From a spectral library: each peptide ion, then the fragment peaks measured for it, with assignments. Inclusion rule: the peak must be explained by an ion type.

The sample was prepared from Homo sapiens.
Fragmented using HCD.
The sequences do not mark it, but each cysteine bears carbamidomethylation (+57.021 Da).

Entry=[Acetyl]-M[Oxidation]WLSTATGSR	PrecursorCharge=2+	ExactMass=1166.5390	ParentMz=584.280
Ion m/z,Abundance,assignment
158.093,3,y1-NH3
159.093,68,W immonium
162.060,5,a1
175.120,12,y1
190.054,63,b1
201.125,1,internal-LS
245.125,1,y2-NH3
262.153,1,y2
272.177,25,internal-WL-CO
300.173,6,internal-WL
302.148,3,y3-NH3
312.137,3,b2-CH4SO
319.174,10,y3
348.140,7,a2
358.124,3,b2-H2O
369.195,2,internal-WLS-H2O
376.135,32,b2
387.205,4,internal-WLS
403.197,3,y4-NH3
420.223,14,y4
425.222,1,b3-CH4SO
461.223,1,a3
473.248,2,y5-H2O
474.234,1,y5-NH3
489.219,5,b3
491.260,13,y5
592.309,21,y6
661.330,10,y7-H2O
662.320,5,y7-NH3
679.341,100,y7
774.415,4,y8-H2O
792.425,24,y8
960.499,3,y9-H2O
978.508,25,y9
Probability: 0.99